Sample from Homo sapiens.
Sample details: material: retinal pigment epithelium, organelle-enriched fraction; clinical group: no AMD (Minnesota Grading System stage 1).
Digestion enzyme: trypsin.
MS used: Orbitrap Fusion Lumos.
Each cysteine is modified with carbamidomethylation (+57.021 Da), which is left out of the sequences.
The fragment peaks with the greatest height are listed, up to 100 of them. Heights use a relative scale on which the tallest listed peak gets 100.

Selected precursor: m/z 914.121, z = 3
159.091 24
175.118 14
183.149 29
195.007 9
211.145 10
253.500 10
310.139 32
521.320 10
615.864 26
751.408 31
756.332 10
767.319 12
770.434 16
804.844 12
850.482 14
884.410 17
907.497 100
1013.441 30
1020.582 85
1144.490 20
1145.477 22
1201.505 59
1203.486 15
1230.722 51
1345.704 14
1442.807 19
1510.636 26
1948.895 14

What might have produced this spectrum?
SSWWTHVEMGPPDPILGVTEAFKR
Probability: 99%

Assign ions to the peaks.
immonium W at 159.091, y1 at 175.118, int(PI-CO) at 183.149, int(PI) at 211.145, int(PPD) at 310.139, y4 at 521.320, y11 2+ at 615.864, y6 at 751.408, b6-H2O at 767.319, y14 2+ at 770.434, y7 at 850.482, b7 at 884.410, y8 at 907.497, b8 at 1013.441, y9 at 1020.582, b9 at 1144.490, b10 at 1201.505, y11 at 1230.722, y13 at 1442.807, b13 at 1510.636